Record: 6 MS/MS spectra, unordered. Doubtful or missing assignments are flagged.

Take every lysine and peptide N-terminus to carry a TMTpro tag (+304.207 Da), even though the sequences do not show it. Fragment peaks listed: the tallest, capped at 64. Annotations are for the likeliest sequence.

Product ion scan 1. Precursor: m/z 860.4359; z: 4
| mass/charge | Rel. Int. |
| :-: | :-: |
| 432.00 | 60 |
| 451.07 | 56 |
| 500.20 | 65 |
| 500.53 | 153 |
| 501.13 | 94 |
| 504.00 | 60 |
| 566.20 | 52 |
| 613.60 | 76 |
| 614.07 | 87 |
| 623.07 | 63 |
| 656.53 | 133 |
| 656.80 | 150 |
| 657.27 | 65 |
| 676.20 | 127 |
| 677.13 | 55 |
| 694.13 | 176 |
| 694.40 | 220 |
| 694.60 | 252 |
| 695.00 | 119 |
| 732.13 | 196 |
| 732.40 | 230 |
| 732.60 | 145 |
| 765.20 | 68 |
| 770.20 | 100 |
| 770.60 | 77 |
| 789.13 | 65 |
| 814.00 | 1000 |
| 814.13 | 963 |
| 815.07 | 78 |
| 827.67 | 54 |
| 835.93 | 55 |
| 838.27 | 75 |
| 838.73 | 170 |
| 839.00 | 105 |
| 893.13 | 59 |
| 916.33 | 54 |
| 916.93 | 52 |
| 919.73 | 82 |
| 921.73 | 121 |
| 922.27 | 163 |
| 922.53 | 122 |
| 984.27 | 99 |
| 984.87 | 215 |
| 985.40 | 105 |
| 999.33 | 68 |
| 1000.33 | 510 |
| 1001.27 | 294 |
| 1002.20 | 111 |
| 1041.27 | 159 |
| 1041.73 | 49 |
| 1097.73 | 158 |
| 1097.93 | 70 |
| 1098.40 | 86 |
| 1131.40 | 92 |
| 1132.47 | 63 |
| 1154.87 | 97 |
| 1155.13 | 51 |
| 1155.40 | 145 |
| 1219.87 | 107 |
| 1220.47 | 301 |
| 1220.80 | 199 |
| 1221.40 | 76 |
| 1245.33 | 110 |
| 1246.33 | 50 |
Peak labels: {"676.20": "y5+", "1000.33": "y8+", "1131.40": "y9+", "1245.33": "y10+", "1220.80": "y20++", "500.53": "b3++", "838.73": "b9++", "984.87": "b11++", "1041.27": "b12++", "1097.73": "b13++", "1154.87": "b14++", "677.13": "y5+ iso1", "1001.27": "y8+ iso1", "1132.47": "y9+ iso1", "1246.33": "y10+ iso1"}
Candidates:
#1 FN[Deamidated]KDQQSAFYEILNMPNLN[Deamidated]EEQR: 40%
#2 FN[Deamidated]KDQQSAFYEILNMPNLNEEQ[Deamidated]R: 15%
#3 FNKDQQ[Deamidated]SAFYEILNMPNLN[Deamidated]EEQR: 10%
#4 FNKDQ[Deamidated]QSAFYEILNMPNLN[Deamidated]EEQR: 10%

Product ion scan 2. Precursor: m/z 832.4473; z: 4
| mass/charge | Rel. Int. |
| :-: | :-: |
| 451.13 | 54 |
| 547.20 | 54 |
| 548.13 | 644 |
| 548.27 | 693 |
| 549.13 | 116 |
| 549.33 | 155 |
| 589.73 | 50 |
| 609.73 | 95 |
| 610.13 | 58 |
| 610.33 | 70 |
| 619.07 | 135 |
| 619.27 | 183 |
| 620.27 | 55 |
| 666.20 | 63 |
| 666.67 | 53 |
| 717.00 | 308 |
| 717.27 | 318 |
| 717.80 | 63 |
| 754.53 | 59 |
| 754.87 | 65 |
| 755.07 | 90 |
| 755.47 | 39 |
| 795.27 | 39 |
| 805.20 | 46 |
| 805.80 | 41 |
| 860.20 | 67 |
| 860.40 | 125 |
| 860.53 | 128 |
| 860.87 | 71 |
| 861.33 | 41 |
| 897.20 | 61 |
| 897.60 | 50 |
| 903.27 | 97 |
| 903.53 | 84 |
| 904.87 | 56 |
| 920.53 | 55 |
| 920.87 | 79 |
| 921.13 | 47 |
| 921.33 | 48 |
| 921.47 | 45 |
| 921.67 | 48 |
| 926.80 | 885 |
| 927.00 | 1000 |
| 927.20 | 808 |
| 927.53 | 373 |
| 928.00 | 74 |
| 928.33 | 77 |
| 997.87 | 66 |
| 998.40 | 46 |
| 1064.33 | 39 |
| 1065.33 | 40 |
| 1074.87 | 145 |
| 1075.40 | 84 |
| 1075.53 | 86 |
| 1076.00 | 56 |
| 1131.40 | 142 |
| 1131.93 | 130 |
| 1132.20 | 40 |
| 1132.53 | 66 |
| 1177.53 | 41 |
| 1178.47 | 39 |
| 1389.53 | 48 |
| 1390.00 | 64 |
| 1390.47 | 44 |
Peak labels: -
Candidates: unidentified

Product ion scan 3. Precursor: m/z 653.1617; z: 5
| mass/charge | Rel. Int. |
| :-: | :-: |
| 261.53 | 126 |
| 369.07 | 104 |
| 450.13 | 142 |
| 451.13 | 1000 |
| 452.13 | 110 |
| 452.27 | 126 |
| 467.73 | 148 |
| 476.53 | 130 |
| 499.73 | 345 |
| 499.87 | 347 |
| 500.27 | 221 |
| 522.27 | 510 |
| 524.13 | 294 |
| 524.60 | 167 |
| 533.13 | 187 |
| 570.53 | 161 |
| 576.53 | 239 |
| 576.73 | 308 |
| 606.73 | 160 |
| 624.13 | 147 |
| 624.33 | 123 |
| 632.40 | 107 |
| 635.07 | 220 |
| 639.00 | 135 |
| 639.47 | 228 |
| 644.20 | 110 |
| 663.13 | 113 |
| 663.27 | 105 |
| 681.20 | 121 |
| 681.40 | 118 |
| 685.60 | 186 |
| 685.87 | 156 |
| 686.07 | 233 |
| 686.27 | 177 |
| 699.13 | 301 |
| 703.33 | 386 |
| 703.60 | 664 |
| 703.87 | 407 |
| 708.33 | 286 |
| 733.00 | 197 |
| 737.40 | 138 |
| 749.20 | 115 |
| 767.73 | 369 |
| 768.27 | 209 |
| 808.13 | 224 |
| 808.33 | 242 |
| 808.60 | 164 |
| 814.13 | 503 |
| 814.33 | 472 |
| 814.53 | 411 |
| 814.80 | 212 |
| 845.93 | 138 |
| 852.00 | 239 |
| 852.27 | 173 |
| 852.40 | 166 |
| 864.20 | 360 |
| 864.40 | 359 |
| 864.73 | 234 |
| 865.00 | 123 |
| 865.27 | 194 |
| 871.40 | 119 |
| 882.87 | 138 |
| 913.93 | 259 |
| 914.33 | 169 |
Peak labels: {"451.13": "y1+", "522.27": "y2+", "708.33": "y4+", "767.73": "y12++", "882.87": "y14++", "624.13": "b3+", "737.40": "b4+", "864.40": "b10++", "452.13": "y1+ iso1"}
Candidates:
#1 N[Deamidated]GFIQSLKDDPSQSTNVLGEAK: 60%

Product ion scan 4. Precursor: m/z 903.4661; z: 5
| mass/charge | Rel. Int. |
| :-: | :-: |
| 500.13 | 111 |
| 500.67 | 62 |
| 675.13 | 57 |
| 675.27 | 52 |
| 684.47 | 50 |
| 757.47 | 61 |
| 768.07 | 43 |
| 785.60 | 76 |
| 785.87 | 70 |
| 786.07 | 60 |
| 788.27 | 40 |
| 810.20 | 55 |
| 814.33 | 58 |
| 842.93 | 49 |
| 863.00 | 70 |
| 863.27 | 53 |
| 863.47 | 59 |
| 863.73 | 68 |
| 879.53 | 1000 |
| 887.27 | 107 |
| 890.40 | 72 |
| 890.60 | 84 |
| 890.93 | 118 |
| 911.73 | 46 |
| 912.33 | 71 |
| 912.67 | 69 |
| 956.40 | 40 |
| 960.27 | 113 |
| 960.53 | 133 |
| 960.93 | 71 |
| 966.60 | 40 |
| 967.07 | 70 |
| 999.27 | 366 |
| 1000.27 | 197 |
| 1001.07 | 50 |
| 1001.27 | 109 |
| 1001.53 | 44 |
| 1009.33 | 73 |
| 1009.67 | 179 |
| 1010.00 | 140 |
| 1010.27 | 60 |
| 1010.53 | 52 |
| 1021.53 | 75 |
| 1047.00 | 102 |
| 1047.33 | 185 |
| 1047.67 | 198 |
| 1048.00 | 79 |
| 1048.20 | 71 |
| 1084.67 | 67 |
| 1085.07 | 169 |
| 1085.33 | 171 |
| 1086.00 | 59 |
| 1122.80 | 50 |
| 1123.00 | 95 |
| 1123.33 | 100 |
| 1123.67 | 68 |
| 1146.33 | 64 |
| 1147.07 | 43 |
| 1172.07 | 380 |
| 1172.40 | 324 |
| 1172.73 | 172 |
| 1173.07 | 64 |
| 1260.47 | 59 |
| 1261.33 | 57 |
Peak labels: {"675.27": "y5+", "788.27": "y6+", "500.13": "y8++", "1260.47": "y10+", "1009.67": "b18+++", "1047.67": "b19+++", "1085.33": "b20+++", "1123.33": "b21+++", "1172.07": "b22+++", "999.27": "y16++ or y8+", "1261.33": "y10+ iso1"}
Candidates:
#1 ADAQQNKFNKDQQSAFYEILNM[Oxidation]PNLNEEQR as its M+1 isotope: 30%

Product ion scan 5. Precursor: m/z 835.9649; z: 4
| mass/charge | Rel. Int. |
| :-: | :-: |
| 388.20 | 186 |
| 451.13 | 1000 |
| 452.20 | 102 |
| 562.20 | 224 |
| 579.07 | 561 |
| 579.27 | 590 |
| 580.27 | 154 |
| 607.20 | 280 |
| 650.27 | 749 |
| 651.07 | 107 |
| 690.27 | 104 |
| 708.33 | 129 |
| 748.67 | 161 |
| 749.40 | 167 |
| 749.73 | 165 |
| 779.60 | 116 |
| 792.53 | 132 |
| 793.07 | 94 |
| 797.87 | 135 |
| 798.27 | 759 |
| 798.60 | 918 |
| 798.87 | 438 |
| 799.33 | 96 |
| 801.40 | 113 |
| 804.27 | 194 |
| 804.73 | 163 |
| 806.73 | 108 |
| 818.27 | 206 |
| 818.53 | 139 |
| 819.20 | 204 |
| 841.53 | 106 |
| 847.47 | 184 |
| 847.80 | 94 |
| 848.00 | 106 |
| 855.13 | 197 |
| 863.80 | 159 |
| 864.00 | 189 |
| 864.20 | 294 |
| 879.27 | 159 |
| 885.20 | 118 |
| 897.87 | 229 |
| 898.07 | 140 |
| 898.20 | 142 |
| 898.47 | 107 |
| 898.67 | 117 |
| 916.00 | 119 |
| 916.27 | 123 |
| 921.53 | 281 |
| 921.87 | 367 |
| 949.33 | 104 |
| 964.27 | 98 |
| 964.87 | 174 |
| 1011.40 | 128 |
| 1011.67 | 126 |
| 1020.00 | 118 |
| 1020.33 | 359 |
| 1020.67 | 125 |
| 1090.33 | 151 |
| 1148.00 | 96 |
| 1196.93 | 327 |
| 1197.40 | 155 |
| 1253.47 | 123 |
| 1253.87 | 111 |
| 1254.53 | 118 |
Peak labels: -
Candidates: not identified

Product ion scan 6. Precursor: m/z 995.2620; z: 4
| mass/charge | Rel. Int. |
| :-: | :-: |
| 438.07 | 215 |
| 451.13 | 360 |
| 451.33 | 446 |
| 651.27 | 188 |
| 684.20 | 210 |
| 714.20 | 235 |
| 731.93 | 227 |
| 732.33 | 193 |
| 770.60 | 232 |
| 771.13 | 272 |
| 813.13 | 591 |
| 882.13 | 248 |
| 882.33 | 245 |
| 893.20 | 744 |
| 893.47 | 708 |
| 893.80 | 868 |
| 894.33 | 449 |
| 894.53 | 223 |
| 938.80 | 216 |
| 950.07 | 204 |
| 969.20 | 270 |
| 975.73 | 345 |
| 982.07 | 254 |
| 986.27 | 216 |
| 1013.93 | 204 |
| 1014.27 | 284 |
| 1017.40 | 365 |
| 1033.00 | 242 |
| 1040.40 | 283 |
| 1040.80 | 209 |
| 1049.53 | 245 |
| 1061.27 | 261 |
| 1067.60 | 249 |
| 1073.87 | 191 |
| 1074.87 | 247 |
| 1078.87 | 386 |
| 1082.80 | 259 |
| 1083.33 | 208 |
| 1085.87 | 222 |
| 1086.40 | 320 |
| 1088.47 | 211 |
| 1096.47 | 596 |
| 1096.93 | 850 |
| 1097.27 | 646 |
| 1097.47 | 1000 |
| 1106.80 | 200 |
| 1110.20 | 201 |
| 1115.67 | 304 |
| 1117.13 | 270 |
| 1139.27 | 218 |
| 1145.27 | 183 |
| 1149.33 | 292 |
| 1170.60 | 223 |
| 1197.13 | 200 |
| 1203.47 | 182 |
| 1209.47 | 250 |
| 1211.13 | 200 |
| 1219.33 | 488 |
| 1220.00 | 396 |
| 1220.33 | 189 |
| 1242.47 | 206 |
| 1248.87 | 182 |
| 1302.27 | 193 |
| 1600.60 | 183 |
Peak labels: {"451.33": "y1+", "651.27": "y3+", "1096.47": "y7+", "813.13": "y11++", "1097.47": "y16++", "731.93": "y16+++", "1219.33": "y18++", "986.27": "y22+++", "1242.47": "b18++", "1600.60": "b24++", "982.07": "y14-H2O++"}
Candidates:
#1 EQQNAFYEILNMPN[Deamidated]LNEEQRN[Deamidated]GFIQSLK: 15%
#2 EQQNAFYEILN[Deamidated]MPNLNEEQRNGFIQ[Deamidated]SLK: 15%
#3 EQQNAFYEILNMPNLN[Deamidated]EEQRN[Deamidated]GFIQSLK: 10%
#4 EQQNAFYEILNMPNLNEEQRN[Deamidated]GFIQ[Deamidated]SLK: 10%

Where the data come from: Organism(s): Homo sapiens. Proteins were proteolysed with trypsin. The measurements used Orbitrap Fusion Lumos as the mass spectrometer and CID for fragmentation. Expect fragment mass errors of up to 0.5 m/z.